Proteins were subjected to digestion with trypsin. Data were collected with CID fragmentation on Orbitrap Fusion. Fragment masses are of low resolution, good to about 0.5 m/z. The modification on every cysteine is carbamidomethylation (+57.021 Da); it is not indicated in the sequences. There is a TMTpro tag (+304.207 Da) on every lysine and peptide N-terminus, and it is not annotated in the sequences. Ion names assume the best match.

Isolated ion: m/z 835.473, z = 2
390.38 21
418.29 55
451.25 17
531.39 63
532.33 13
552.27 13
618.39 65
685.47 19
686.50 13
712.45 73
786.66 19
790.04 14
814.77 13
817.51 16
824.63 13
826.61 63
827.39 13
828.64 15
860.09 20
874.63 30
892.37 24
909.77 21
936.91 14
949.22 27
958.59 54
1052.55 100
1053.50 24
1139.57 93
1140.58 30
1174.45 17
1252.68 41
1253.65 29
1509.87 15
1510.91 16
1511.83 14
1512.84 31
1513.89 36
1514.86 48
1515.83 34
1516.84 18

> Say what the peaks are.
a1 390.38, b1 418.29, y1 451.25, b2 531.39, b2 iso1 532.33, y2 552.27, b3 618.39, y3 712.45, parent-H2O^2 826.61, y4 827.39, b6 958.59, y6 1052.55, y6 iso1 1053.50, y7 1139.57, y7 iso1 1140.58, y8 1252.68, y8 iso1 1253.65

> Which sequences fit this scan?
LISPQDCTK
Confidence: 0.99

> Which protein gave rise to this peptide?
Kallikrein-7 (KLK7, P49862), residues 170 to 178.